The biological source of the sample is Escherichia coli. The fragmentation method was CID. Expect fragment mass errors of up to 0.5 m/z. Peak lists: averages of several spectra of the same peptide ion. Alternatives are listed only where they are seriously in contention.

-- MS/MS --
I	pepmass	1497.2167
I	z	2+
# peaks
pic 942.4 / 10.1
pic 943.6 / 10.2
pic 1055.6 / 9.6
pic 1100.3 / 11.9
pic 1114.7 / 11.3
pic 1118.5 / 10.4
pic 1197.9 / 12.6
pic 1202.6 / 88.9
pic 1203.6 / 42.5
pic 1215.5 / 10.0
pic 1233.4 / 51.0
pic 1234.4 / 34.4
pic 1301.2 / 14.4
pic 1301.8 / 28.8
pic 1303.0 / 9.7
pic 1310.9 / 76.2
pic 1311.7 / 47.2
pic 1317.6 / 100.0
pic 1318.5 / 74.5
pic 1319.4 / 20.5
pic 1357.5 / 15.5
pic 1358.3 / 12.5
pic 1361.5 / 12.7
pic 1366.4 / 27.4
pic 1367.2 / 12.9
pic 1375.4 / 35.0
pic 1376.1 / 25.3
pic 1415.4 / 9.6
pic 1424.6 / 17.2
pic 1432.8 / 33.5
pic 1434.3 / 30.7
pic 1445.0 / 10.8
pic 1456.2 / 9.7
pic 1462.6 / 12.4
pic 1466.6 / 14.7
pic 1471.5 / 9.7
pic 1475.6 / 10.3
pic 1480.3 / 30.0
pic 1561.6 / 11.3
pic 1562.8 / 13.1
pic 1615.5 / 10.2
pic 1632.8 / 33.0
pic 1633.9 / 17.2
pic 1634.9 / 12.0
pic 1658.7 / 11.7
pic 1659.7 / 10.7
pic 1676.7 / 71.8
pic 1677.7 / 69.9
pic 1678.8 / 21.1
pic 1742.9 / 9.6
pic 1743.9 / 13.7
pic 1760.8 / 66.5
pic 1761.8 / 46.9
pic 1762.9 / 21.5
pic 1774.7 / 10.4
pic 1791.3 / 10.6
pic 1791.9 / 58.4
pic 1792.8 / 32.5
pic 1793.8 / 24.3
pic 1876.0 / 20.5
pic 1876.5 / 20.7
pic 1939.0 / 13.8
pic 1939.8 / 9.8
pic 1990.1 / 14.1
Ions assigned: {"1317.6": "y11", "1202.6": "y10", "1310.9": "y23^2", "1318.5": "y11 M+1", "1676.7": "b15", "1677.7": "b15 M+1", "1760.8": "y15", "1233.4": "b11", "1761.8": "y15 M+1", "1203.6": "y10 M+1", "1375.4": "y24^2", "1234.4": "b11 M+1", "1432.8": "y12", "1632.8": "y14", "1876.0": "y16", "1633.9": "y14 M+1", "1361.5": "b12", "1462.6": "b13", "1658.7": "b15-18", "1561.6": "b14", "1118.5": "b10", "1774.7": "b16-17", "942.4": "y8", "1215.5": "b11-18", "1055.6": "y9"}
Peptide call: FPEGTSEEQIDKTVDDFINEVIEPNK (firm)
PTMs: none
Elemental formula: C131H201N31O49
Backbone bonds with an ion: 11 of 25
Organism: Escherichia coli